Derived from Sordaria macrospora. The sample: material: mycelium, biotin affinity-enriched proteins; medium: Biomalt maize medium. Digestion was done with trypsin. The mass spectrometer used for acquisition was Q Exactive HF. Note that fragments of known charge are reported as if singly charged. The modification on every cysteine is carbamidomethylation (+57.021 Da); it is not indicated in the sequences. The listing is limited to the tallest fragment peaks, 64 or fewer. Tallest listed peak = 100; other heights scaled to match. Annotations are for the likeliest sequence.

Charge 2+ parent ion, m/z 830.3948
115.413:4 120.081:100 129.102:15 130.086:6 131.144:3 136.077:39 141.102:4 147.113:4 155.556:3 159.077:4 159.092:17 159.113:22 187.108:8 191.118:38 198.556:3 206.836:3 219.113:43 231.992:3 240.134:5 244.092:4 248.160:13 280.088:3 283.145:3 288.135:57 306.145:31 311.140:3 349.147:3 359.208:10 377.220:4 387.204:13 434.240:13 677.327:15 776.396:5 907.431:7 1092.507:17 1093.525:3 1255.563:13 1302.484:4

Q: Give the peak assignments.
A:
- y1, 147.113
- y2, 248.160
- y3, 434.240
- y5, 677.327
- y6, 776.396
- y7, 907.431
- y9, 1092.507
- y10, 1255.563
- b2, 219.113
- b3, 306.145
- y1-18, 129.102
- y1-17, 130.086
- b3-18, 288.135
- b4-18, 387.204
- a2, 191.118
- AS internal, 159.077
- SV-28 internal, 159.113
- SV internal, 187.108
- NE internal, 244.092
- Imm-F, 120.081
- Imm-Y, 136.077
- Imm-W, 159.092

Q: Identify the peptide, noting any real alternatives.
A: FASVYGQMVNEWTK (firm)

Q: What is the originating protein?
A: Reverse transcriptase domain-containing protein (SMACR_06591, A0A8S8ZYK5), residues 115 to 128.

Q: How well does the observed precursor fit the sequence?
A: The error is -0.7 ppm, given a calculated m/z of 830.3954.

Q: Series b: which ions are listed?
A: b2 and b3.

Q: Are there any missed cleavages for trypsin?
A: Zero.